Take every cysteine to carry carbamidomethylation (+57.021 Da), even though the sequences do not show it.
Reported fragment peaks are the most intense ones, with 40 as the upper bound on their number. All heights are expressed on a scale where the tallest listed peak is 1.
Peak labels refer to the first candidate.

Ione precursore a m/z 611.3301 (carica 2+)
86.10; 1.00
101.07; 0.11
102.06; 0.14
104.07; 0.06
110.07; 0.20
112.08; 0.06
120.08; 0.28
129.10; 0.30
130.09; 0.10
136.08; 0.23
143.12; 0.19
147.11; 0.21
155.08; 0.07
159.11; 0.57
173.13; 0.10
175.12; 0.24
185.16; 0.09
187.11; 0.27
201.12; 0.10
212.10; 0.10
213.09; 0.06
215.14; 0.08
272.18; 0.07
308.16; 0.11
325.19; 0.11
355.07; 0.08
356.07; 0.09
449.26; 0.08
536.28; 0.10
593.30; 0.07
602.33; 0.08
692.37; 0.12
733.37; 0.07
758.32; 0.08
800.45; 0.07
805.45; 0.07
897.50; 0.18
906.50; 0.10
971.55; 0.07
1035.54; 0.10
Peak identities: y1 = 147.11 | y4 = 536.28 | y5 = 692.37 | y6 = 805.45 | y7 = 906.50 | y8 = 1035.54 | b2 = 187.11 | y1-H2O = 129.10 | y1-NH3 = 130.09 | y8-CH4SO = 971.55 | a2 = 159.11 | prec-H2O²⁺ = 602.33 | imm(L/I) = 86.10 | imm(E) = 102.06
Candidate: SVETLK[+27.9949]EM[+15.9949]IK - highly likely, 90%
Mods: formylation on K6 and oxidation on M8
Formula: C52H92N12O19S
Calculated monoisotopic mass: 1220.6322 Da
Precursor mass error: +11.0 ppm
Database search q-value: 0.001
Protein: Pyruvate kinase PKM (PKM, P14618)
Organism: Homo sapiens
Measured neutral mass: 1220.646 Da

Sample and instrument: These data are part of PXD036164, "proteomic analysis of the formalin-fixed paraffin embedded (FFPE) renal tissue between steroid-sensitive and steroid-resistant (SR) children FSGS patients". Organism: Homo sapiens. Sample conditions: material: kidney biopsy, formalin-fixed paraffin-embedded; clinical group: focal segmental glomerulosclerosis (children). Protease for the digest: trypsin. The measurements used Q Exactive HF as the mass spectrometer and HCD for fragmentation.